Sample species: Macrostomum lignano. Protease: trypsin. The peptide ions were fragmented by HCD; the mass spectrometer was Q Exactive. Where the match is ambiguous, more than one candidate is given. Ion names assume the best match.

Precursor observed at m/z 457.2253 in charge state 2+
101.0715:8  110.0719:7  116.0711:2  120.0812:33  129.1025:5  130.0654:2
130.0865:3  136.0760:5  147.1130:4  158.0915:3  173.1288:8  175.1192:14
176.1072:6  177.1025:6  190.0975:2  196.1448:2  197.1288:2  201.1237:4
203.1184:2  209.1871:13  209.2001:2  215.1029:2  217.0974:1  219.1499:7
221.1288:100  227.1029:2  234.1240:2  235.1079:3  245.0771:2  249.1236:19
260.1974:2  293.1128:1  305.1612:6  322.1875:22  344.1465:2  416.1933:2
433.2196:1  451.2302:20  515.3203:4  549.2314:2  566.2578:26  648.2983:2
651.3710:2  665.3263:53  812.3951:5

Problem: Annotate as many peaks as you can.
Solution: 175.1192 (y1 +R), 322.1875 (y2 +F), 451.2302 (y3 +E), 566.2578 (y4 +D), 665.3263 (y5 +V), 812.3951 (y6 +F), 249.1236 (b2 +TF), 158.0915 (y1-NH3), 305.1612 (y2-NH3), 433.2196 (y3-H2O), 549.2314 (y4-NH3), 648.2983 (y5-NH3), 221.1288 (a2), 215.1029 (VD internal), 245.0771 (DE internal), 344.1465 (VDE internal), 120.0812 (imm(F))

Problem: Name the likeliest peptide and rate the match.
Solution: TFVDEFR
Confidence: 99%